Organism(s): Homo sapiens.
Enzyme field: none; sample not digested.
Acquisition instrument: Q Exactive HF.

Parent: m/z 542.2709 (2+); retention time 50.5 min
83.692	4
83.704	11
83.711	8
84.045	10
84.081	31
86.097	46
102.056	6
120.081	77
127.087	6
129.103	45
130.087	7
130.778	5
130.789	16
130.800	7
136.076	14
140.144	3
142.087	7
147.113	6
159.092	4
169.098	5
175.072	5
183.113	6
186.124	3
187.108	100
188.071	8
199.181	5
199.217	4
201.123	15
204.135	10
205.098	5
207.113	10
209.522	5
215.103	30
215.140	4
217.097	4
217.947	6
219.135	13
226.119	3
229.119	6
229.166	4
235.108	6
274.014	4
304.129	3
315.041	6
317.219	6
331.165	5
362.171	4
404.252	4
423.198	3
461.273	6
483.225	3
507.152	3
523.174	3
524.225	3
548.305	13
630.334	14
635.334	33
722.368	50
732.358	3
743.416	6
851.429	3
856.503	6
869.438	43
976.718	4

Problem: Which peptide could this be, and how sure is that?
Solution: DVFSSSGSLGK
ID confidence: almost certain, 99%
Lower-ranked matches: nothing close

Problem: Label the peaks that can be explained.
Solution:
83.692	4 [?]
83.704	11 [?]
83.711	8 [?]
84.045	10 [?]
84.081	31 [Imm-K-NH3]
86.097	46 [Imm-L/I]
102.056	6 [?]
120.081	77 [Imm-F]
127.087	6 [?]
129.103	45 [y1-H2O]
130.087	7 [y1-NH3]
130.778	5 [?]
130.789	16 [?]
130.800	7 [?]
136.076	14 [?]
140.144	3 [?]
142.087	7 [?]
147.113	6 [y1]
159.092	4 [?]
169.098	5 [?]
175.072	5 [int(SS)]
183.113	6 [int(SL-H2O)]
186.124	3 [y2-H2O]
187.108	100 [a2]
188.071	8 [?]
199.181	5 [?]
199.217	4 [?]
201.123	15 [int(SL)]
204.135	10 [y2]
205.098	5 [?]
207.113	10 [int(FS-CO)]
209.522	5 [?]
215.103	30 [b2]
215.140	4 [?]
217.097	4 [int(FS-H2O)]
217.947	6 [?]
219.135	13 [?]
226.119	3 [?]
229.119	6 [?]
229.166	4 [?]
235.108	6 [int(FS)]
274.014	4 [?]
304.129	3 [?]
315.041	6 [?]
317.219	6 [y3]
331.165	5 [?]
362.171	4 [b3]
404.252	4 [y4]
423.198	3 [?]
461.273	6 [y5]
483.225	3 [?]
507.152	3 [?]
523.174	3 [?]
524.225	3 [?]
548.305	13 [y6]
630.334	14 [?]
635.334	33 [y7]
722.368	50 [y8]
732.358	3 [?]
743.416	6 [?]
851.429	3 [y9-H2O]
856.503	6 [?]
869.438	43 [y9]
976.718	4 [?]

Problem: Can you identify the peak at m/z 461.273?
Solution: Identity of m/z 461.273: y5 - the last 5 residues (GSLGK), charge 1+.

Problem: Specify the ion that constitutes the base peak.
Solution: The peak at m/z 187.108 belongs to a2, i.e. the first 2 residues (DV), charge 1+, minus CO.

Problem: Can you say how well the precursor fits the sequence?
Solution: The calculated value is m/z 542.2695, and the resulting error is +2.6 ppm.

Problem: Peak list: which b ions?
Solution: b2 and b3.